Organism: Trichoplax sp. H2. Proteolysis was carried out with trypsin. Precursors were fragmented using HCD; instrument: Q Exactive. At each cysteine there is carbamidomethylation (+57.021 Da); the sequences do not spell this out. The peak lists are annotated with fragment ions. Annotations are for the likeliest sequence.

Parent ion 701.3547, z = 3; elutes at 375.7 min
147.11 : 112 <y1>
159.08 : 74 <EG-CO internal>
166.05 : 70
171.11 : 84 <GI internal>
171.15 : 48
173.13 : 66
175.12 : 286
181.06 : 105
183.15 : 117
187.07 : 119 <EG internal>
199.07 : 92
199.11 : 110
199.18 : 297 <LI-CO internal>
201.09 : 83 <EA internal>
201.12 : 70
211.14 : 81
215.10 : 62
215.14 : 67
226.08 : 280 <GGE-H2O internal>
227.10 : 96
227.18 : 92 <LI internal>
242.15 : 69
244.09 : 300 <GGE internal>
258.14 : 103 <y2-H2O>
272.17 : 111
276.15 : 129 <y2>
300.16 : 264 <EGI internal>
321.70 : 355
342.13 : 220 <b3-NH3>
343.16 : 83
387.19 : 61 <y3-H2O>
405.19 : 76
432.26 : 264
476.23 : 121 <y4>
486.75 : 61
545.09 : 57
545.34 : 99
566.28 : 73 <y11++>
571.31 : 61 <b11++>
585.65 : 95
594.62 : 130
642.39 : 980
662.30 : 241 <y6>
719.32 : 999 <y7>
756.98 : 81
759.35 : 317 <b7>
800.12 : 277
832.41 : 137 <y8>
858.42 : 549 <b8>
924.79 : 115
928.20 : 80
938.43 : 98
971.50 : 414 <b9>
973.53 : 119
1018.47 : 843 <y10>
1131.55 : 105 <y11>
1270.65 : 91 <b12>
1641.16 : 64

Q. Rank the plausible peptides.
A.
1) DDKTEGIVLIGEIGGEAEEK	99%

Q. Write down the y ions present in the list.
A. y1, y2, y4, y6, y7, y8, y10 and y11.

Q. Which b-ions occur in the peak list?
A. b7, b8, b9, b11 and b12.

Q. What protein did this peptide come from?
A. Succinate--CoA ligase [ADP/GDP-forming] subunit alpha, mitochondrial (TRIADDRAFT_61514, B3SB73, Trichoplax adhaerens), residues 227 to 246.